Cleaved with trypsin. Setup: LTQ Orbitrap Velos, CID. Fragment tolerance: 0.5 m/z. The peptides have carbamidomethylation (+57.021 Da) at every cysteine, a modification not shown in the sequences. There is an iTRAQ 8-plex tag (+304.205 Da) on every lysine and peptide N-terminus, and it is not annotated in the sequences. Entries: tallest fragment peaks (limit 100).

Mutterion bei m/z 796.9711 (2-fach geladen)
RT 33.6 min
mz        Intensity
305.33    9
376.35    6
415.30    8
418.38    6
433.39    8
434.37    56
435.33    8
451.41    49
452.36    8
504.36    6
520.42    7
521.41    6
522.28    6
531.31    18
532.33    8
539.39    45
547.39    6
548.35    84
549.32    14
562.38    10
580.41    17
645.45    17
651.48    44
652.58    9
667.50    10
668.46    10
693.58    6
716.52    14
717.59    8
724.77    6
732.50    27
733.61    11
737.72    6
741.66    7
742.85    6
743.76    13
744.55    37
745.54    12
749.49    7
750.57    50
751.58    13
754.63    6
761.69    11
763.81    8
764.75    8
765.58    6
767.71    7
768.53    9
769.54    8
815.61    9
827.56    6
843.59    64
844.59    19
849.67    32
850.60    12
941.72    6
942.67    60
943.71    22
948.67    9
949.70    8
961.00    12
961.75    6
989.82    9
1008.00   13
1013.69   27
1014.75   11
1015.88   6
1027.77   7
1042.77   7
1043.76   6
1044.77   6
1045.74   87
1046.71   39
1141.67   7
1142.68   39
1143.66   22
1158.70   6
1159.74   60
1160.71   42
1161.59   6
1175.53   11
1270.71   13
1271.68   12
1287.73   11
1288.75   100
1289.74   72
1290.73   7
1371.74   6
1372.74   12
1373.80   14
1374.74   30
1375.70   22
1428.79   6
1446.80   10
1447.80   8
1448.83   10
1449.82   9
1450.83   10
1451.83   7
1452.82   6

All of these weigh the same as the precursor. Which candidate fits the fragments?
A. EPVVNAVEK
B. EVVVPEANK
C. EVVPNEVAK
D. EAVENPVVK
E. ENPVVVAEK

The answer is E.

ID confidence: 99%
Fragment annotation: 1045.74 [y7]; 548.35 [b2]; 843.59 [b5]; 942.67 [b6]; 1159.74 [y8]; 434.37 [b1]; 750.57 [y4]; 451.41 [y1]; 651.48 [y3]; 1160.71 [y8 iso1]; 1142.68 [b8]; 1046.71 [y7 iso1]; 744.55 [b4]; 849.67 [y5]; 732.50 [y4-18]; 1013.69 [b7]; 943.71 [b6 iso1]; 1143.66 [b8 iso1]; 844.59 [b5 iso1]; 531.31 [b2-17]; 580.41 [y2]; 645.45 [b3]; 549.32 [b2 iso1]; 716.52 [a4]; 751.58 [y4 iso1]; 745.54 [b4 iso1]; 850.60 [y5 iso1]; 1014.75 [b7 iso1]; 733.61 [y4-18 iso1]; 948.67 [y6]; 815.61 [a5]; 652.58 [y3 iso1]; 435.33 [b1 iso1]; 433.39 [y1-18]; 452.36 [y1 iso1]; 532.33 [b2-17 iso1]; 520.42 [a2]; 1027.77 [y7-18]